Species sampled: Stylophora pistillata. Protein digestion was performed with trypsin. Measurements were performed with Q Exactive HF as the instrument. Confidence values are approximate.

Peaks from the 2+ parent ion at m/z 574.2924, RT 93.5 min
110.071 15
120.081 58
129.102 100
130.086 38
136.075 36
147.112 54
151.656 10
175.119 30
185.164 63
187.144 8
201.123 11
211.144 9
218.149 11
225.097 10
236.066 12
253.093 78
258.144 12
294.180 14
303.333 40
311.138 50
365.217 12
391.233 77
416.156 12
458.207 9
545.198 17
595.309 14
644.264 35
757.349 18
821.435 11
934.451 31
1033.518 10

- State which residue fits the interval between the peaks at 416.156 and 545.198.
  Taking the difference yields 129.042, in agreement with glutamate (E), residue mass 129.043.

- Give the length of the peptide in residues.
  Length: 9 residues.

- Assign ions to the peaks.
  147.112 → y1
294.180 → y2
391.233 → y3
253.093 → b2
416.156 → b3
545.198 → b4
644.264 → b5
757.349 → b6
129.102 → y1-H2O
130.086 → y1-NH3
225.097 → a2
211.144 → internal IP
110.071 → imm. H
120.081 → imm. F
136.075 → imm. Y

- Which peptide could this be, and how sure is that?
  DHYEVIPFK (99%)